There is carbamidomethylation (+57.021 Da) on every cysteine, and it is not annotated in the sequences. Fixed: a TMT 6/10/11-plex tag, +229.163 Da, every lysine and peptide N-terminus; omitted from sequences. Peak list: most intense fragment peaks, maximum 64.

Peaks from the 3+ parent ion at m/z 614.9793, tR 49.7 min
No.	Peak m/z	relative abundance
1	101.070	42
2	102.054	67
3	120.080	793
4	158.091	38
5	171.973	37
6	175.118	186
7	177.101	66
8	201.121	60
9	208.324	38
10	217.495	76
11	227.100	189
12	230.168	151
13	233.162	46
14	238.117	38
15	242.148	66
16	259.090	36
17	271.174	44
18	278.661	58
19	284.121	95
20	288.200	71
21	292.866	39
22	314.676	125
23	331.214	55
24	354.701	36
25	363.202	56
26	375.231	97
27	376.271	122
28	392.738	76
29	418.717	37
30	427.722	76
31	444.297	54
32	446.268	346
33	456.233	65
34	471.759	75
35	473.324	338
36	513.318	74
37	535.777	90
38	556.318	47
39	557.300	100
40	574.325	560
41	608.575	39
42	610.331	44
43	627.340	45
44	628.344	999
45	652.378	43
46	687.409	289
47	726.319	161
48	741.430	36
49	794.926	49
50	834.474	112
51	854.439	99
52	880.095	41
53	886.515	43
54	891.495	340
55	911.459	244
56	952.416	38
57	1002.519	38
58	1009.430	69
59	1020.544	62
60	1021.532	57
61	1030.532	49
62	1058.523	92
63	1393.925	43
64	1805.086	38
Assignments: y_1 = 175.118, y_2 = 288.200, y_3 = 375.231, y_4 = 446.268, y_5 = 574.325, y_6 = 687.409, y_7 = 834.474, y_8 = 891.495, y_9 = 1020.544, b_1 = 331.214, b_2 = 444.297, b_4 = 726.319, b_6 = 952.416, b_7 = 1009.430, y_1-NH3 = 158.091, y_2-NH3 = 271.174, y_5-H2O = 556.318, y_5-NH3 = 557.300, y_5-H2O^2 = 278.661, y_9-H2O = 1002.519, b_3-H3PO4 = 513.318, b_4-H3PO4 = 628.344, b_6-H3PO4 = 854.439, b_7-H3PO4 = 911.459, b_8-H3PO4 = 1058.523, internal SL = 201.121, internal PE = 227.100, internal LQ = 242.148, internal PEG = 284.121, imm(Q) = 101.070, imm(E) = 102.054, imm(F) = 120.080, intact tag = 230.168
Best hit: TLS[+79.9663]DPEGFLQASLR (very strong, 99%)
Molecular formula: C75[13C]4H129N19[15N]O28P
Calculated mass: 1841.9127 Da
Precursor error: +1.8 ppm
Backbone bonds with an ion: 12 of 13
Order taken from the database: S3-D4

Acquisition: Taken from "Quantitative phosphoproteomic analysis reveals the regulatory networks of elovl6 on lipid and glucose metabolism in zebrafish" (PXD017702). Sampled organism(s): Danio rerio. Sample conditions: material: liver; extract: IMAC phosphopeptide enrichment; tmt mix: wild type and elovl6 knockout livers. Digestion of the proteins employed trypsin. The mass spectrometer used was Q Exactive Plus, with HCD as the fragmentation method.